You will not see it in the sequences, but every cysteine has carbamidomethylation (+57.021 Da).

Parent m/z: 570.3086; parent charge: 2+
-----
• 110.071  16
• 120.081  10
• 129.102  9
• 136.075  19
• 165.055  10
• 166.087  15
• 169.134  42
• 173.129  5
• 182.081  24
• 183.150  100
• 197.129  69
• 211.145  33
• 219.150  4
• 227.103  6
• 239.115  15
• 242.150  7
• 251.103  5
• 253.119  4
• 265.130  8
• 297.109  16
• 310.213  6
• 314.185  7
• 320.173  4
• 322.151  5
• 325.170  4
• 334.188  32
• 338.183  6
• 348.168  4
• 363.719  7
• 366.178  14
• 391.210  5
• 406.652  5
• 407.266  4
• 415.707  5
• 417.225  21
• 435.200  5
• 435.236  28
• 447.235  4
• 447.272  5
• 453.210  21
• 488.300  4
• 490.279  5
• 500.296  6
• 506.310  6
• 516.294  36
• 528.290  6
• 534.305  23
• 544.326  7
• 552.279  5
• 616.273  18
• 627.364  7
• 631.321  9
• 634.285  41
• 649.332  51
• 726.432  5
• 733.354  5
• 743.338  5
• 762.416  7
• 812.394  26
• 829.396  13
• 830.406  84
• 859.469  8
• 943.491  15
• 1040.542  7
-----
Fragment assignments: 110.071 (immonium H), 136.075 (immonium Y), 169.134 (a2), 182.081 (y1), 183.150 (int(PI-CO)), 197.129 (b2), 211.145 (int(PI)), 239.115 (int(HT)), 297.109 (y2), 310.213 (b3), 320.173 (int(VHT-H2O)), 334.188 (int(PVH)), 338.183 (int(VHT)), 363.719 (b7-H2O++), 407.266 (b4), 415.707 (y7++), 435.236 (int(PVHT)), 447.272 (int(IPVH)), 453.210 (int(HTVD)), 534.305 (int(PVHTV)), 544.326 (int(PIPVH)), 616.273 (y5-H2O), 634.285 (y5), 649.332 (int(PVHTVD)), 726.432 (b7-H2O), 733.354 (y6), 812.394 (y7-H2O), 830.406 (y7), 943.491 (y8), 1040.542 (y9)
Match: VPIPVHTVDY
Chance of being right: 99%
Theoretical neutral mass: 1138.6023 Da
Precursor mass error: +0.3 ppm
Bonds covered: 7 of 9
Protein's organism: Caenorhabditis elegans
Order taken from the database: H6-V8

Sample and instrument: Species: Caenorhabditis elegans. Recorded for this sample: strain: syp-4::ha(ie29); gfp::cosa-1(meIs8); genotype: HA-tagged SYP-4, GFP-tagged COSA-1; material: meiotic nuclei from germline; time: young adult (48 hours after L1); medium: peptone-enriched nematode growth medium with E. coli OP50; treatment: bait: anti-HA antibody (SYP-4::HA); extract: anti-HA immunoprecipitation, in-gel digestion. The sample was digested using chymotrypsin.